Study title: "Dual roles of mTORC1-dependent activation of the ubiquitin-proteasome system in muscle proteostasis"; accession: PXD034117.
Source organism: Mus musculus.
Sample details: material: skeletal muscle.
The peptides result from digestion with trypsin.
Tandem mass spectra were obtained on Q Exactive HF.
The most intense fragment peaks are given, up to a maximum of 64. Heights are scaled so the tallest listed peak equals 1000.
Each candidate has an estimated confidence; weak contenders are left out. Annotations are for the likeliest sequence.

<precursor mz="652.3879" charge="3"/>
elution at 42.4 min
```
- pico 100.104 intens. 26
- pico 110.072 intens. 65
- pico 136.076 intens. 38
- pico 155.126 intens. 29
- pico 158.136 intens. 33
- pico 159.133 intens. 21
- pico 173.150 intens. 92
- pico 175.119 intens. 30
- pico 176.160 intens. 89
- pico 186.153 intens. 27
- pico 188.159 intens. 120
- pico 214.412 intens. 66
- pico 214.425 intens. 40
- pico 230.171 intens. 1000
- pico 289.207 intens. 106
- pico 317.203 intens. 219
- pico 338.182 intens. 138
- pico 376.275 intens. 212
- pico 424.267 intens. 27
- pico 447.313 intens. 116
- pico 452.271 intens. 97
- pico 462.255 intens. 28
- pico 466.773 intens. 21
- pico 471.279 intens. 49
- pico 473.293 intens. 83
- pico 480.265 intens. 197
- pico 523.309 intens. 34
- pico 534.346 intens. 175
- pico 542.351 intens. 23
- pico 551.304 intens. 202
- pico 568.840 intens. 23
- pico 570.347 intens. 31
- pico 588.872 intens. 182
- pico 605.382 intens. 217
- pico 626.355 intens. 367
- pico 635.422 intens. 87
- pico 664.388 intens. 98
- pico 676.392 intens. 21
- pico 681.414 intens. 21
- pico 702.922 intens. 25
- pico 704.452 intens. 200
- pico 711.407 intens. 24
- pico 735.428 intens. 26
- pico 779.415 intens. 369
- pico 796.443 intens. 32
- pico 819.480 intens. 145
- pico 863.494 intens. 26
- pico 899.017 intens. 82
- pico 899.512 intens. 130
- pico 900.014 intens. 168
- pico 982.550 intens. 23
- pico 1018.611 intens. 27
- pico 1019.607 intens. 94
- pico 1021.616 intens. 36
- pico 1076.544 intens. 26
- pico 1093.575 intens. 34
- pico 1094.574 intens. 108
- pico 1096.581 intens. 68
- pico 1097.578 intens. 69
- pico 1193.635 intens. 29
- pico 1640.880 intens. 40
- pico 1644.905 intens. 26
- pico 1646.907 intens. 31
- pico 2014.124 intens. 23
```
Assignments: 376.275 -> y1; 447.313 -> y2; 534.346 -> y3; 605.382 -> y4; 704.452 -> y5; 819.480 -> y6; 588.872 -> y7++; 702.922 -> y9++; 317.203 -> b1; 480.265 -> b2; 551.304 -> b3; 664.388 -> b4; 779.415 -> b5; 568.840 -> b6++; 626.355 -> b7++; 711.407 -> b9++; 462.255 -> b2-H2O; 289.207 -> a1; 452.271 -> a2; 523.309 -> a3; 473.293 -> DK(+229.16) internal; 136.076 -> immonium Y; 230.171 -> cleaved tag
Assignment: (+229.16)-SYALDK(+229.16)DVASAK(+229.16)
Assignment confidence: confident
Theoretical neutral mass: 1954.1344 Da | Mass error: +3.8 ppm | Cleavages seen: 11 of 11 | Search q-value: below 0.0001 | Taxon: Mus musculus | Precursor neutral mass: 1954.142 Da